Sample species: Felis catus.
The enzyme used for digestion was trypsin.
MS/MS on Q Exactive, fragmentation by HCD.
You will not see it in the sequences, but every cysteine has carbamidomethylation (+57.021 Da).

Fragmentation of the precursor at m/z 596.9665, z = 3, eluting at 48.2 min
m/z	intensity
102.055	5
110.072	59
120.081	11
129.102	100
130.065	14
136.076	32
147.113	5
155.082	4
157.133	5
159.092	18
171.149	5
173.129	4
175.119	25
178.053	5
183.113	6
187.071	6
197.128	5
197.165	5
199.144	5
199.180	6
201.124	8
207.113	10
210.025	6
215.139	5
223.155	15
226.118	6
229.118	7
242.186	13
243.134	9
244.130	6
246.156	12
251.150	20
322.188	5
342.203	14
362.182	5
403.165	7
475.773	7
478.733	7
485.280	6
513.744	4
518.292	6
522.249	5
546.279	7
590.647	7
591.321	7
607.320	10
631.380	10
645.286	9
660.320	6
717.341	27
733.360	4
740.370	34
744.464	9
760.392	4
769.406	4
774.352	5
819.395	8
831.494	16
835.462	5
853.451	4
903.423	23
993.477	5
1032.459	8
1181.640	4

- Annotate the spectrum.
  175.119 = y1+, 246.156 = y2+, 546.279 = y4+, 660.320 = y5+, 717.341 = y6+, 903.423 = y7+, 1032.459 = y8+, 774.352 = y13++, 242.186 = b2+, 102.055 = immonium E, 159.092 = immonium W

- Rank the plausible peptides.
  LKPGTM[Oxidation]IEWGNNWAR (0.98)